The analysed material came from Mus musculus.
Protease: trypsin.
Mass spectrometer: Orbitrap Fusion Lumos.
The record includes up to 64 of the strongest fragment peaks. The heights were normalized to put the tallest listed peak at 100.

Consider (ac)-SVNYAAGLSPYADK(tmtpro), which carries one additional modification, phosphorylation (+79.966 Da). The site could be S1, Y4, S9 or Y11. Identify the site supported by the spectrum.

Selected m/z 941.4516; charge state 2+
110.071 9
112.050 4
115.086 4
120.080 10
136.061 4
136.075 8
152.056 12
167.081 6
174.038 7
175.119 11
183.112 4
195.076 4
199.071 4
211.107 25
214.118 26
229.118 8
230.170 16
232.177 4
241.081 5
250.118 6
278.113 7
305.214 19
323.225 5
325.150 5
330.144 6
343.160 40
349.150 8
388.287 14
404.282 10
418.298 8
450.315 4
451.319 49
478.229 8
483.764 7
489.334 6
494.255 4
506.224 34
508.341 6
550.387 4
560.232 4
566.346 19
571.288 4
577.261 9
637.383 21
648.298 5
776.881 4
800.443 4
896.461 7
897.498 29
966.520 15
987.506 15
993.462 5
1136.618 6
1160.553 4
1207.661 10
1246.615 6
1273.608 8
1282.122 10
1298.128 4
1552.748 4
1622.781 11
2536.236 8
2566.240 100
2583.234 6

Checked against y(4) at 800.443 and y(5) at 897.498: S9 fits, no fit for Y11. What is seen for b(4) at 506.224, b(5) at 577.261 and b(6) at 648.298 fits S9 and does not fit Y4. For b(3) at 343.160, b(4) at 506.224 and b(5) at 577.261, S9 gives a match and placement on S1 gives none. Localized to S9: (ac)-SVNYAAGLS(ph)PYADK(tmtpro).

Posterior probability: 0.99
Identified fragments:
136.08 immonium Y
211.11 b(2)-18
229.12 b(2)
305.21 intact tag
325.15 b(3)-18
343.16 b(3)
349.15 internal NYA
451.32 y(1)
478.23 a(4)
506.22 b(4)
560.23 b(5)-17
566.35 y(2)
577.26 b(5)
637.38 y(3)
648.30 b(6)
800.44 y(4)
897.50 y(5)
966.52 y(6)-98
1136.62 y(8)-98
1160.55 y(7)-17
1207.66 y(9)-98